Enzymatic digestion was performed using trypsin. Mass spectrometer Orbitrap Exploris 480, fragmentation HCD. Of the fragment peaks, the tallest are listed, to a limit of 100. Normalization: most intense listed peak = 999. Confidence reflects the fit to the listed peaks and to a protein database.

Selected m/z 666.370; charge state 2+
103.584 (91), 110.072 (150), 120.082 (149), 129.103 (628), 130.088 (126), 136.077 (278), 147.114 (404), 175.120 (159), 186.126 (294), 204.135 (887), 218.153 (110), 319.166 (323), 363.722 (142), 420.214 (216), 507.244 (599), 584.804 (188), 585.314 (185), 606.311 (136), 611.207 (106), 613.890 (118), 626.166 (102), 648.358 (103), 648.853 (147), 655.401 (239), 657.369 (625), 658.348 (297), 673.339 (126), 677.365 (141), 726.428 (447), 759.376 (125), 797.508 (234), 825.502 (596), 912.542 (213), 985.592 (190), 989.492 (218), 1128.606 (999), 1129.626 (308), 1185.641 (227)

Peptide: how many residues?
The peptide is 13 residues long.

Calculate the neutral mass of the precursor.
Subtract 1.00728 from the m/z and multiply the result by 2: 1330.725 Da.

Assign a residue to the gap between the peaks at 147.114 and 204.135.
The step is 57.021; glycine (G) has residue mass 57.021 and matches it.

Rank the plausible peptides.
RGSLQIAVSTDGK, 99%

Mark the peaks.
129.103 (y1-H2O), 130.088 (y1-NH3), 147.114 (y1), 186.126 (y2-H2O), 204.135 (y2), 319.166 (y3), 363.722 (b7 2+), 420.214 (y4), 507.244 (y5), 584.804 (b12-NH3 2+), 606.311 (y6), 655.401 (b6), 657.369 (p-H2O 2+), 677.365 (y7), 726.428 (b7), 797.508 (a8), 825.502 (b8), 912.542 (b9), 1128.606 (b11), 1185.641 (b12)